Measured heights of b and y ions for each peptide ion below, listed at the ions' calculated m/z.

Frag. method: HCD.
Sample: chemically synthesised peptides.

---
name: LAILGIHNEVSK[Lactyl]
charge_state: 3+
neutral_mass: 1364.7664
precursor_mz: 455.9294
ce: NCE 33
mz: [110.071,185.128,298.213,393.193,449.735,478.246,534.277,534.788,591.330,626.848,648.320,785.379,898.463,955.484,1068.568]
intensity: [47,100,13,64,21,54,15,84,13,10,45,86,14,86,39]
label: ["y1++","b2","b3","y6++","y7++","y8++","y4","y9++","y10++","y11++","y5","y6","y7","y8","y9"]

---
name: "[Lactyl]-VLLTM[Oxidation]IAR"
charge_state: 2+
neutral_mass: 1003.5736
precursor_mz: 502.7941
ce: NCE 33
mz: [172.097,175.119,246.156,285.181,304.165,359.240,360.707,398.265,499.313,506.276,607.323,720.407,833.491]
intensity: [12,26,10,56,11,15,4,5,2,21,100,52,18]
label: ["b1","y1","y2","b2","y5++","y3","y6++","b3","b4","y4","y5","y6","y7"]

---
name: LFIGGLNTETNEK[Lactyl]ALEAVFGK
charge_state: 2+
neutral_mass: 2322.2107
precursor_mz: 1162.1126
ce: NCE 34
mz: [147.113,204.134,261.160,351.203,450.271,488.287,521.308,601.371,650.351,763.435,834.472,1034.588,1163.631,1277.674,1378.721,1507.764,1608.812,1722.854,1949.981]
intensity: [25,39,76,100,40,18,44,7,36,26,45,17,15,13,24,12,8,13,9]
label: ["y1","y2","b2","y3","y4","b5","y5","b6","y6","y7","y8","y9","y10","y11","y12","y13","y14","y15","y18"]

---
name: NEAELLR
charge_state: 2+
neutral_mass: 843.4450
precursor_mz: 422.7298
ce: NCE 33
mz: [175.119,244.093,288.203,315.130,530.330,601.367,730.409]
intensity: [59,28,2,12,19,100,33]
label: ["y1","b2","y2","b3","y4","y5","y6"]

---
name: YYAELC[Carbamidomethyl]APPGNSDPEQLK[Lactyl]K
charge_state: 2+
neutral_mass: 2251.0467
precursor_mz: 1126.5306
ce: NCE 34
mz: [327.134,347.229,398.171,460.313,527.214,640.298,642.825,691.352,814.467,1187.590,1284.643,1381.696,1452.733]
intensity: [33,25,25,8,25,9,8,32,88,16,32,100,19]
label: ["b2","y2","b3","y3","b4","b5","y11++","y12++","y6","y10","y11","y12","y13"]

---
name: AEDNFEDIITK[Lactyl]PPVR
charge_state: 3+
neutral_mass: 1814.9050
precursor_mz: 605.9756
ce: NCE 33
mz: [175.119,186.124,201.087,234.650,316.114,334.708,371.240,385.232,430.157,468.293,577.225,668.409,706.268,769.457,821.295,882.541,934.379,995.625,1047.463,1110.652]
intensity: [12,1,8,13,3,3,9,3,3,100,9,23,4,85,18,30,7,2,2,5]
label: ["y1","y3++","b2","y4++","b3","y5++","y3","y6++","b4","y4","b5","y5","b6","y6","b7","y7","b8","y8","b9","y9"]

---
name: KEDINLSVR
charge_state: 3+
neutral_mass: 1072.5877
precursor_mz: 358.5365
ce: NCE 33
mz: [175.119,237.655,258.145,274.187,361.219,373.172,474.303,486.256,588.346,600.299]
intensity: [100,1,9,29,46,18,12,10,2,5]
label: ["y1","y4++","b2","y2","y3","b3","y4","b4","y5","b5"]

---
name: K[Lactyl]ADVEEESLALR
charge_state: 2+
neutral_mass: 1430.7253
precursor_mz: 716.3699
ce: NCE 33
mz: [175.119,272.160,288.203,359.240,387.187,472.324,486.256,559.356,688.399,817.441,946.484,1045.552,1160.579,1231.616]
intensity: [28,32,8,8,74,3,4,20,18,32,74,39,100,43]
label: ["y1","b2","y2","y3","b3","y4","b4","y5","y6","y7","y8","y9","y10","y11"]

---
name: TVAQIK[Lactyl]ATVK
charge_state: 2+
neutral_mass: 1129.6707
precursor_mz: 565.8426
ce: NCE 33
mz: [147.113,201.123,246.181,272.160,347.229,400.219,418.266,430.266,513.303,618.382,731.466,859.525,930.562]
intensity: [18,60,3,11,10,5,18,2,7,39,47,24,100]
label: ["y1","b2","y2","b3","y3","b4","y4","y7++","b5","y5","y6","y7","y8"]

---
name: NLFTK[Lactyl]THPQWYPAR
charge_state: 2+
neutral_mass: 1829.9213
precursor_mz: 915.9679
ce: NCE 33
mz: [175.119,228.134,246.156,343.209,375.203,459.235,476.250,506.267,506.272,527.765,578.288,676.366,678.346,692.352,728.870,777.414,793.394,802.404,820.410,858.946,914.473,917.463,1054.522,1139.584,1155.569,1325.664,1355.686,1456.733,1488.727,1585.780,1603.802]
intensity: [12,25,3,25,16,2,7,14,14,4,1,2,5,10,8,4,2,11,4,3,8,100,36,3,38,2,14,21,3,2,10]
label: ["y1","b2","y2","y3","b3","y7++","b4","b8++","y4","y8++","y9++","b5","y10++","y5","y11++","b6","b12++","y12++","y6","y13++","b7","y7","y8","b9","y9","b10","y10","y11","b11","b12","y12"]

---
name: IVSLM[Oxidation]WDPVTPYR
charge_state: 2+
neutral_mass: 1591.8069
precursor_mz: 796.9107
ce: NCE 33
mz: [175.119,213.160,300.192,338.182,366.706,413.276,435.235,536.283,635.351,732.404,847.431,861.417,1033.510,1180.546,1380.662]
intensity: [15,16,14,2,1,1,26,10,2,100,19,2,29,10,6]
label: ["y1","b2","b3","y2","y6++","b4","y3","y4","y5","y6","y7","b7","y8","y9","y11"]

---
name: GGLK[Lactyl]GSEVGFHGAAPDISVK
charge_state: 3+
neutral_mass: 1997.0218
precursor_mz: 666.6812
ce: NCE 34
mz: [115.050,147.113,228.134,243.140,246.181,333.213,365.211,428.250,446.297,485.272,497.769,571.304,599.814,649.349,658.377,713.870,729.414,757.386,785.897,800.451,857.473,876.931,885.955,994.532,1141.600,1198.621,1297.690]
intensity: [4,44,23,3,21,28,2,12,47,4,28,4,20,18,36,5,18,20,100,12,63,5,32,36,7,22,5]
label: ["b2","y1","b3","b5++","y2","y3","y7++","b4","y4","b5","y10++","y11++","y12++","y13++","y6","y14++","y7","y15++","y16++","y8","y9","b18++","y17++","y10","y11","y12","y13"]